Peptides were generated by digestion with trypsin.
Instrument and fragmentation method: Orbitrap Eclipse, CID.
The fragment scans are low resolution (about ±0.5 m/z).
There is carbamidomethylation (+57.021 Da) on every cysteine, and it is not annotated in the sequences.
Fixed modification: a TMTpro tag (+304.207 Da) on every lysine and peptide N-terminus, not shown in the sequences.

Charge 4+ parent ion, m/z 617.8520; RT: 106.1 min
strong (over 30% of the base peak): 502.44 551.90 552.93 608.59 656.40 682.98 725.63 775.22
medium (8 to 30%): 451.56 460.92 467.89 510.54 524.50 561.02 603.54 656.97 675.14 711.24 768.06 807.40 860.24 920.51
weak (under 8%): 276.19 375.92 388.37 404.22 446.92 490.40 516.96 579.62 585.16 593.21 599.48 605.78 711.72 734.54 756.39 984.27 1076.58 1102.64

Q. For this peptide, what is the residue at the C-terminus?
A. R, arginine.

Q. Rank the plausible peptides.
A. ANMEGIVTIMGLKPETR
Confidence: high

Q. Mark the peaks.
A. 552.93 [y7^2]; 608.59 [b9-18^2]; 725.63 [y10^2]; 775.22 [y11^2]; 502.44 [y4]; 551.90 [b8-18^2]; 682.98 [b10^2]; 675.14 [y9^2]; 510.54 [b7^2]; 768.06 [b12^2]; 467.89 [y5^2]; 460.92 [b6^2]; 561.02 [b8^2]; 807.40 [b5]; 524.50 [y6^2]; 711.24 [b11^2]; 860.24 [y13^2]; 603.54 [b3-18]; 920.51 [b6]; 1102.64 [b8-18]; 593.21 [a3]; 490.40 [b2]; 984.27 [b13^2]; 276.19 [y2]

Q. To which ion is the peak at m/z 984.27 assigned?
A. Assignment for m/z 984.27: b13^2, i.e. the first 13 residues (ANMEGIVTIMGLK), charge 2+.

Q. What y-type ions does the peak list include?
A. y2, y4, y5, y6, y7, y9, y10, y11 and y13.